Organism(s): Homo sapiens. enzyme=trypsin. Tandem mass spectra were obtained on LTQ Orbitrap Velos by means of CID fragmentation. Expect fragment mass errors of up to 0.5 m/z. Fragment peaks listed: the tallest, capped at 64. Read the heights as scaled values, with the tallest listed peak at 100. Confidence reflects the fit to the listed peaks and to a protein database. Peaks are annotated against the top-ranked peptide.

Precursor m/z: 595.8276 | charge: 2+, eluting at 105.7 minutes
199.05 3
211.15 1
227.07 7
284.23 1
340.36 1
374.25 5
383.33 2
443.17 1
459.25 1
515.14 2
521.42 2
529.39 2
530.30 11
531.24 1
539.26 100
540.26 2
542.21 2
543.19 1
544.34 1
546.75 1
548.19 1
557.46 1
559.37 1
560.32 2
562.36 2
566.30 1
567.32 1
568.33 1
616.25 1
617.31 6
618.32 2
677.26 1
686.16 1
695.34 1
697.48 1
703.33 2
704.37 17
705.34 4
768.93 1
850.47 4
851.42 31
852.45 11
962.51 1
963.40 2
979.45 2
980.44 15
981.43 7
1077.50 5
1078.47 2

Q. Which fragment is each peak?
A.
ion	m/z
y3	383.33
y4	530.30
y5	617.31
y6	704.37
y7	851.42
y8	980.44
y9	1077.50
y9++	539.26
y4 M+1	531.24
y5 M+1	618.32
y6 M+1	705.34
y7 M+1	852.45
y8 M+1	981.43
y9 M+1	1078.47

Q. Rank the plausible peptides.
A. IPEFSSFVVR(+10)
How sure: secure, 99%